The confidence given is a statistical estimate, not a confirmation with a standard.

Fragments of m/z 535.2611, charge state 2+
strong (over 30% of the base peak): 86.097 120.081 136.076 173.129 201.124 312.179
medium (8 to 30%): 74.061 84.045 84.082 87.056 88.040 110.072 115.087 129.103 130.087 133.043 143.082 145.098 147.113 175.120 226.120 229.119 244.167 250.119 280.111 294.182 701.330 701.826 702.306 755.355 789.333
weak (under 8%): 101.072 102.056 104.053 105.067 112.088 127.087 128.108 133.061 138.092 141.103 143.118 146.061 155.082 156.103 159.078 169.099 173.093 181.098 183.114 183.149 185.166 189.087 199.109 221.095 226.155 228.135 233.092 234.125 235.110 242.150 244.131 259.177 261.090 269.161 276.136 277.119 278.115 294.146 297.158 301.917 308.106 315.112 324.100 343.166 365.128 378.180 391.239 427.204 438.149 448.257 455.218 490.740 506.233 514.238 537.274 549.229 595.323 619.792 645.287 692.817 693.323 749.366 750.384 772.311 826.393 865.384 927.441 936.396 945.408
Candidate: AATAC(cam)FGFPK
Probability correct: 99%
Runners-up: none in contention
Mods: carbamidomethylation on C5; Elemental formula: C49H72N12O13S; Calculated monoisotopic mass: 1068.5063 Da; Error: +1.3 ppm; Intensity explained: 27%; Bonds covered: 8 of 9; Observed mass: 1068.508 Da
Identified fragments:
imm T 74.06
imm K-NH3 84.08
a2 115.09
imm F 120.08
y1-H2O 129.10
y1-NH3 130.09
imm C(cam) 133.04
b2 143.08
y1 147.11
b3-H2O 226.12
y2-H2O 226.16
b3 244.13
y2 244.17
b4-H2O 297.16
y6 2+ 378.18
y3 391.24
y4 448.26
y8-H2O 2+ 455.22
y9-H2O 2+ 490.74
y5 595.32
y6 755.36
y7 826.39
y8 927.44

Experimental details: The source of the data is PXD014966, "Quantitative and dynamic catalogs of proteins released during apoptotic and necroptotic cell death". The analysed material came from Homo sapiens. The study maps proteins released by human myeloid cells undergoing TNF-induced apoptosis or necroptosis using label-free proteomics in time-course experiments. These runs are total proteomes of cells treated with vehicle, a caspase inhibitor, or TNF plus a SMAC mimetic for 1 to 7 hours. Conditions of this sample: time: 1 h; method: label-free. Proteolysis: trypsin. Fragmented by HCD.